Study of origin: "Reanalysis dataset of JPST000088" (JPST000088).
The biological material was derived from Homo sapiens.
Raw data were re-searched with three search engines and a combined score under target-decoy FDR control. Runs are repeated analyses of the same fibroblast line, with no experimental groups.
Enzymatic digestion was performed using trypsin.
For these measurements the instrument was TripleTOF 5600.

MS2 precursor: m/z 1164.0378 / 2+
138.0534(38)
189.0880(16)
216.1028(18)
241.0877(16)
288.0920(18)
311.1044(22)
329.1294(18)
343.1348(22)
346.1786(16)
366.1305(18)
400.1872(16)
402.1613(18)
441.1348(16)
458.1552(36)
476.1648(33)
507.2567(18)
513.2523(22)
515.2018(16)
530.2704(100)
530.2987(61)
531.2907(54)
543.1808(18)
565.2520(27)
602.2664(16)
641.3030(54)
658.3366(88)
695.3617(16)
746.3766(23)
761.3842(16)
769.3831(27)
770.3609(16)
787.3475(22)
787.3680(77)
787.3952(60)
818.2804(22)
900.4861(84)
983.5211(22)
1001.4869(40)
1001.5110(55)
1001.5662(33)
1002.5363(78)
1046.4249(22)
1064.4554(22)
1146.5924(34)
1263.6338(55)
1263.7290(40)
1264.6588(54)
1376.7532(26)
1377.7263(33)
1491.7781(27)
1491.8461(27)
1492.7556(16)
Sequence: STDGDSGSEDLVYTIEQPSNGR (0.90)
Mods: none | Calculated mass: 2326.0197 Da | Mass error: +17.8 ppm | Explained intensity: 33% | Bond coverage: 9 of 21 | Source protein: Chondroitin sulfate proteoglycan 4 (CSPG4, Q6UVK1) | Protein positions: 1499-1520 | Species: Homo sapiens
Marked peaks: [(189.0880, "b2+"), (346.1786, "y3+"), (458.1552, "b5-H2O+"), (476.1648, "b5+"), (530.2704, "y5+"), (641.3030, "y6-NH3+"), (658.3366, "y6+"), (746.3766, "y13++"), (787.3680, "y7+"), (818.2804, "b9-H2O+"), (1001.5110, "y9+"), (1263.6338, "y11+")]